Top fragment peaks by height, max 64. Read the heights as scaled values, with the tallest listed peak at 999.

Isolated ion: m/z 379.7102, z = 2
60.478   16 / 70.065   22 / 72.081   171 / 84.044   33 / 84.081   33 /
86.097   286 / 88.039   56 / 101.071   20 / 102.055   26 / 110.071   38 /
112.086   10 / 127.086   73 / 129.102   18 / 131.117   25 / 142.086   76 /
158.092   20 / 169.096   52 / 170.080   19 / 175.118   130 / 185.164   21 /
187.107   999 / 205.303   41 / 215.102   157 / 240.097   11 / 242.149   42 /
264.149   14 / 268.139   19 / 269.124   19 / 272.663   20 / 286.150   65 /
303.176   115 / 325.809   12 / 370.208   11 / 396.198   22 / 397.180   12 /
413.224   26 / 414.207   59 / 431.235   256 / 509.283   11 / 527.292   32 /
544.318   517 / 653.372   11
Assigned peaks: 86.097 imm(L/I), 112.086 imm(R-NH3), 158.092 y(1)-NH3, 175.118 y(1), 187.107 a(2), 215.102 b(2), 242.149 internal LAG, 264.149 y(6)-NH3^2, 272.663 y(6)^2, 286.150 y(3)-NH3, 303.176 y(3), 414.207 y(5)-NH3, 431.235 y(5), 544.318 y(6)
Ranked matches:
#1 [Delta:H(2)C(2)]-TSLAGAGR, moderate
Neutral mass: 757.406 Da

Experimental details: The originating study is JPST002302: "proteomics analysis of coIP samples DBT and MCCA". Derived from Mus musculus. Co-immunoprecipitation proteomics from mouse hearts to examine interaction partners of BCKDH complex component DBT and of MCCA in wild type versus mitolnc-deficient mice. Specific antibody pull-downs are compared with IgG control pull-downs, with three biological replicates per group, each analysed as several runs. Sample details: treatment: anti-DBT antibody pull-down. The sample was digested using trypsin. Measured on Q Exactive (HCD).